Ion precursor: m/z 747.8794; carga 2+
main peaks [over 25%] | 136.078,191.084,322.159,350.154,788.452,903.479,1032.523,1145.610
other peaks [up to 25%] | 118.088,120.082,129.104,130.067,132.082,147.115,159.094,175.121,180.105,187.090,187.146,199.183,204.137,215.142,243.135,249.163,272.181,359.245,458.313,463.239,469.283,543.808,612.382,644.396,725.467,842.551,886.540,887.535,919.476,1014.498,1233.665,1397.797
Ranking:
#1 YWLEDGSWVAIR | 99%
Precursor mass error: +9.3 ppm; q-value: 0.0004; Observed mass: 1493.744 Da
Fragment annotation: 136.078 is Y immonium, 159.094 is W immonium, 175.121 is y1+, 215.142 is internal-LE-CO, 243.135 is internal-LE, 322.159 is a2+, 350.154 is b2+, 359.245 is y3+, 458.313 is y4+, 463.239 is b3+, 644.396 is y5+, 788.452 is y7+, 903.479 is y8+, 1032.523 is y9+, 1145.610 is y10+

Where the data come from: Conditions of this sample: material: bacterial cells; medium: meat simulation medium; time: exponential growth phase. Enzyme used for proteolysis: trypsin. Data were collected with HCD fragmentation on Q Exactive HF-X.